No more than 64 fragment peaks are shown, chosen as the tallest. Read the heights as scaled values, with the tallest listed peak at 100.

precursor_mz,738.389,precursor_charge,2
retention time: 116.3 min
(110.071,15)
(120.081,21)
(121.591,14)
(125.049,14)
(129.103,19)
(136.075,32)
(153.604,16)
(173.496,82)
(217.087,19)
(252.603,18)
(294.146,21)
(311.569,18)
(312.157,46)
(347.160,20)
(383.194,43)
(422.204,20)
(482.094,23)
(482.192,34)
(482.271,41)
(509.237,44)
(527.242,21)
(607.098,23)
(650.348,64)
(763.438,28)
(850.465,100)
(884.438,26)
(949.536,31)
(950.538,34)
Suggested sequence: [Gln->pyro-Glu]-QSIAGSVSITSLSSR [highly likely]
Molecular formula: C61H106N18O24
Matched intensity: 51%
Bonds covered: 6 of 14
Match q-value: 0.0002
Protein's organism: Homo sapiens
Labelled peaks: y6+ (650.348), y7+ +I (763.438), y8+ +S (850.465), y9+ +V (949.536), b3+ +[Gln->pyro-Glu]-QSI (312.157), b4+ +A (383.194), b6+ +GS (527.242), b3-H2O+ (294.146), b5-H2O+ (422.204), b6-H2O+ (509.237), y9+ isotope (950.538)

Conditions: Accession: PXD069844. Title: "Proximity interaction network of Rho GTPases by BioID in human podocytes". The sample under study is from Homo sapiens. Recorded for this sample: material: immortalized podocytes, streptavidin pulldown; treatment: BioID bait Rac1; genotype: nucleotide-free mutant. Peptides were generated by digestion with trypsin. Spectrometer: Orbitrap Fusion.